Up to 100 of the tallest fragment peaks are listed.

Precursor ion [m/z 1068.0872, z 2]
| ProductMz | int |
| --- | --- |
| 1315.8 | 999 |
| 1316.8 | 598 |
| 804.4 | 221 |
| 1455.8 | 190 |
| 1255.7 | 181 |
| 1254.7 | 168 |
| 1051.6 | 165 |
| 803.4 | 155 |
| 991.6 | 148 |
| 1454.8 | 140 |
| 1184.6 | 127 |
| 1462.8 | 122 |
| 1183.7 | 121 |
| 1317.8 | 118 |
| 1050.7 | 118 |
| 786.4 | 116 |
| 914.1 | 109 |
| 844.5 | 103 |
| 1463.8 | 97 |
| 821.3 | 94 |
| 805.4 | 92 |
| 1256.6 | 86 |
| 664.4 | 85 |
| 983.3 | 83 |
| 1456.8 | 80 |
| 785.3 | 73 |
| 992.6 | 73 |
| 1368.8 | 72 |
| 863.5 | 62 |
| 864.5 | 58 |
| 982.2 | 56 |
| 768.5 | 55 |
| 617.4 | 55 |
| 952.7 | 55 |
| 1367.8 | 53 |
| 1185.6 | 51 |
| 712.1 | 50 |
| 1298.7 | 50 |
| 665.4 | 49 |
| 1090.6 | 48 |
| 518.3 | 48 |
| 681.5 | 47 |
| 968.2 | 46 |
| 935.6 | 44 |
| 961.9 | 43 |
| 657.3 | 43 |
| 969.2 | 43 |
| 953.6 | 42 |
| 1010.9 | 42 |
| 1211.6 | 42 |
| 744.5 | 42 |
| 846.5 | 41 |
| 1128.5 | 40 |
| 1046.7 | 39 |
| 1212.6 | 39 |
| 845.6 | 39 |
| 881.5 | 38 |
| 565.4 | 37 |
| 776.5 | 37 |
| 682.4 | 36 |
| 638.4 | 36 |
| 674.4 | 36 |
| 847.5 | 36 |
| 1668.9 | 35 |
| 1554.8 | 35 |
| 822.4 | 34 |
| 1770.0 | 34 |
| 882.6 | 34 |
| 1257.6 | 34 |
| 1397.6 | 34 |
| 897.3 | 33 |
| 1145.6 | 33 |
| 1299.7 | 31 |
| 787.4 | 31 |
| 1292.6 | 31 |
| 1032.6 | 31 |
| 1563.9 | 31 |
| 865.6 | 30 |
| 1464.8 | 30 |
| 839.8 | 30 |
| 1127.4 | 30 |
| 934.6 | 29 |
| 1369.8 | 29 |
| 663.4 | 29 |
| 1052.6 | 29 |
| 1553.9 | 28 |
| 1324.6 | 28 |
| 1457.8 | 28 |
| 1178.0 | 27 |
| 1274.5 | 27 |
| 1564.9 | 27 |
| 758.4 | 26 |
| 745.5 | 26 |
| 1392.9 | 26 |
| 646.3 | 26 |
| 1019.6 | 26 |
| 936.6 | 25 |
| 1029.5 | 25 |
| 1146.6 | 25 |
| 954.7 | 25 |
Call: LGPVTNVSIADPNIVEELVR, probability 0.90
Chemical formula: C94H159N25O31
Calculated monoisotopic mass: 2134.1634 Da
Matched intensity: 22%
Bonds covered: 7 of 19
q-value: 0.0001
Observed mass: 2134.160 Da
Residues the ladder does not order: L1-G2, P3-N6, D11-I14, V15-R20
Explained peaks:
| m/z | ion |
|---|---|
| 565.4 | b6-17 |
| 663.4 | b7-18 |
| 664.4 | b7-17 |
| 665.4 | b7-17 13C |
| 681.5 | b7 |
| 744.5 | y6 |
| 745.5 | y6 13C |
| 768.5 | b8 |
| 863.5 | b9-18 |
| 881.5 | b9 |
| 935.6 | b10-17 |
| 936.6 | b10-17 13C |
| 952.7 | b10 |
| 983.3 | y18(2+) |
| 1050.7 | y9-18 or b11-17 |
| 1051.6 | y9-17 |
| 1052.6 | y9-17 13C |
| 1183.7 | y10 |
| 1254.7 | y11 |
| 1367.8 | y12 |
| 1454.8 | y13 |
| 1462.8 | a15 |
| 1553.9 | y14 |

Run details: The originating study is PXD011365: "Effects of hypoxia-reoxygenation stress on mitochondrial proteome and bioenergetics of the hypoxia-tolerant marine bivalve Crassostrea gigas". Taxonomy: Magallana gigas. The sample: material: gill mitochondria; extract: phosphoprotein-enriched mitochondrial proteins. Proteins were subjected to digestion with trypsin. Fragment m/z values are accurate only to about 0.5.